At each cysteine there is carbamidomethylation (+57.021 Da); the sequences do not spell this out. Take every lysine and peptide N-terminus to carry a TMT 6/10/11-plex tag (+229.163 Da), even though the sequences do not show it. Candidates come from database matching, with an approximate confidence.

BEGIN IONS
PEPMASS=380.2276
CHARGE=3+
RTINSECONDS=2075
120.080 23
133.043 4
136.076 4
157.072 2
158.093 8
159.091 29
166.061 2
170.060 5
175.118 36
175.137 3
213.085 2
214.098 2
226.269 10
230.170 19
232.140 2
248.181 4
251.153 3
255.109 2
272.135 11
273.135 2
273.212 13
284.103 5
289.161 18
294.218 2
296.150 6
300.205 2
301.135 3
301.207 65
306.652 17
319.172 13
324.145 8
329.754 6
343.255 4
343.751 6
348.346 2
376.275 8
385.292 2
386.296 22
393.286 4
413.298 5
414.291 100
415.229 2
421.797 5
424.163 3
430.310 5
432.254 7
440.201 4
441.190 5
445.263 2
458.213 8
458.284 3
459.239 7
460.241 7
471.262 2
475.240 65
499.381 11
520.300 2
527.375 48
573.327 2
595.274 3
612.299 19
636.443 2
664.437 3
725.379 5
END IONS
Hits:
#1 ALLHWNR (confidence 0.99)
Theoretical neutral mass: 1137.6610 Da | Backbone bonds with an ion: 6 of 6 | Organism: Homo sapiens | Precursor neutral mass: 1137.661 Da | Order not fixed by the main ion series: none
Peak annotations: 414.291 (b2); 475.240 (y3); 301.207 (b1); 527.375 (b3); 175.118 (y1); 159.091 (imm W); 386.296 (a2); 612.299 (y4); 230.170 (intact tag); 289.161 (y2); 306.652 (y4^2); 273.212 (a1); 272.135 (y2-NH3); 499.381 (a3); 458.213 (y3-NH3); 158.093 (y1-NH3); 324.145 (int(HW)); 296.150 (int(HW-CO)); 725.379 (y5); 664.437 (b4); 595.274 (y4-NH3)

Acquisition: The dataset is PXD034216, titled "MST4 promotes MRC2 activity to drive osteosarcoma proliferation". organism=Homo sapiens. Experimental condition: strain: SaOS-2; material: osteosarcoma cells; tmt mix: MST4 overexpression and empty vector control, three replicates each. The enzyme used for digestion was trypsin. Acquired on Orbitrap Fusion with HCD.